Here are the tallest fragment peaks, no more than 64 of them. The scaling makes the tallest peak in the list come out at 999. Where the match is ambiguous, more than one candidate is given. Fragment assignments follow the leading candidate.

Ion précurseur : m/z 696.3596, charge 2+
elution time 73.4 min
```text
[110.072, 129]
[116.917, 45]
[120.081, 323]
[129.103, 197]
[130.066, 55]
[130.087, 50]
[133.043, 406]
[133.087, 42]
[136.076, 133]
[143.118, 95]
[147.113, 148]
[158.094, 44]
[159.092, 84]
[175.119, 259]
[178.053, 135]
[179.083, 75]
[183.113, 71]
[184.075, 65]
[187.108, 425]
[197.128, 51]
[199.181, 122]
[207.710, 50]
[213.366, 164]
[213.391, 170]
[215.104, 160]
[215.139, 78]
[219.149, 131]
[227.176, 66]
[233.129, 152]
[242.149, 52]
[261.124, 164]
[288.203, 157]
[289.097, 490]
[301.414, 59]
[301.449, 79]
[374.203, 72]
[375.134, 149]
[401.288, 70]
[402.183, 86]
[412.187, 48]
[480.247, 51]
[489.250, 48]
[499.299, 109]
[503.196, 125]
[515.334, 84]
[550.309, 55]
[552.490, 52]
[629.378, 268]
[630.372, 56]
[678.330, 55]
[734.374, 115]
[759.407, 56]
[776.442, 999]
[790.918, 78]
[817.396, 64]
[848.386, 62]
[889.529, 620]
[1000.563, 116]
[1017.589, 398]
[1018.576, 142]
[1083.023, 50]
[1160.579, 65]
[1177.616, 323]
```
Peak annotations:
175.12  y(1) +R
288.20  y(2) +L
401.29  y(3) +I
515.33  y(4) +N
629.38  y(5) +N
776.44  y(6) +F
889.53  y(7) +I
1017.59  y(8) +Q
1177.62  y(9) +C[Carbamidomethyl]
215.10  b(2) +DV
375.13  b(3) +C[Carbamidomethyl]
503.20  b(4) +Q
158.09  y(1)-NH3
759.41  y(6)-NH3
1000.56  y(8)-NH3
1160.58  y(9)-NH3
187.11  a(2)
199.18  internal IL-CO
227.18  internal IL
242.15  internal QI
289.10  internal C[Carbamidomethyl]Q
402.18  internal C[Carbamidomethyl]QI
489.25  internal IFNN
120.08  Imm-F
133.04  Imm-C(cam)
Rank 1: DVC[Carbamidomethyl]QIFNNILR (almost certain)
Molecular formula: C60H98N18O18S
Mass error: +1.4 ppm
Intensity explained: 63%
Bonds covered: 9 of 10
Protein's organism: Danio rerio
Neutral mass: 1390.705 Da
Order not fixed by the main ion series: D1-V2

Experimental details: Sampled organism(s): Danio rerio. Sample conditions: material: gastrointestinal tract. The peptides result from digestion with trypsin. Mass spectrometer Q Exactive HF, fragmentation HCD.